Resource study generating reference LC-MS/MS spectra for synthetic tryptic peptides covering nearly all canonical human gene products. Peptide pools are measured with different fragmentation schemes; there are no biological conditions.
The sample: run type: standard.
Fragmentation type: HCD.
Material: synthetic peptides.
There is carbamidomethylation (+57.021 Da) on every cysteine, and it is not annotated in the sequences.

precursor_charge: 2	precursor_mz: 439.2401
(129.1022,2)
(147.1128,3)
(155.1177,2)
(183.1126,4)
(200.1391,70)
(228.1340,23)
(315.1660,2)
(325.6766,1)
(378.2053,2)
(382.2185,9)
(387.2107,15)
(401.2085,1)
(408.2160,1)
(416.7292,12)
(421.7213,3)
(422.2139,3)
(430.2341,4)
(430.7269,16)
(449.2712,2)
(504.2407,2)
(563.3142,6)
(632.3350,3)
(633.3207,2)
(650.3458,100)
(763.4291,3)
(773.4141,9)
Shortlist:
1. NISNSSKK, 99%
Mods: none | Molecular formula: C35H64N12O14 | Precursor neutral mass: 876.466 Da
Annotated peaks: y1-H2O = 129.10, y1 = 147.11, a2 = 200.14, b2 = 228.13, b3 = 315.17, y6(2+) = 325.68, y7(2+) = 382.22, p-H2O(2+) = 430.23, p-NH3(2+) = 430.73, y4 = 449.27, y5 = 563.31, y6-H2O = 632.34, y6-NH3 = 633.32, y6 = 650.35, y7 = 763.43